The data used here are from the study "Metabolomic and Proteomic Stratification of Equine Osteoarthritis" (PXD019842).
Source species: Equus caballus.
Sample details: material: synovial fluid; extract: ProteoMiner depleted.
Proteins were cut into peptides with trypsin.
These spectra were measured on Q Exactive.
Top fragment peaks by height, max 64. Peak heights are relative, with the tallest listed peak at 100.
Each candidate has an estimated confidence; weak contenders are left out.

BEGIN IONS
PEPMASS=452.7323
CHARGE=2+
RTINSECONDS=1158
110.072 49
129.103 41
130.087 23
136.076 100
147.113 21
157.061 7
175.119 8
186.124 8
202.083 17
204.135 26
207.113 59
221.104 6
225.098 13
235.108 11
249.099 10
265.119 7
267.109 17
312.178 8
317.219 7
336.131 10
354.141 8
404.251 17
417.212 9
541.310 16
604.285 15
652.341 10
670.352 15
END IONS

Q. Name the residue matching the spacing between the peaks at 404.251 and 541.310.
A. For a gap of 137.059, the match is histidine (H), with residue mass 137.059.

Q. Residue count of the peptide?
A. A total of 8 residues.

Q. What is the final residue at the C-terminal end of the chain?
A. That is lysine (K).

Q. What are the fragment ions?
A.
147.11  y1
204.14  y2
317.22  y3
404.25  y4
541.31  y5
670.35  y6
417.21  y7 2+
235.11  b2
129.10  y1-H2O
130.09  y1-NH3
186.12  y2-H2O
652.34  y6-H2O
207.11  a2
225.10  int HS
249.10  int EH-H2O
267.11  int EH
336.13  int EHS-H2O
354.14  int EHS
110.07  H immonium
136.08  Y immonium

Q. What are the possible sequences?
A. AYEHSLGK [secure]

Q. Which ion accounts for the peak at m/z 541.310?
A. m/z 541.310: y5, the last 5 residues (HSLGK), charge 1+.

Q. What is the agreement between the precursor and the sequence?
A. Calc. m/z 452.7298, error +5.5 ppm.

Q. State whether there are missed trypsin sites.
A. It has none.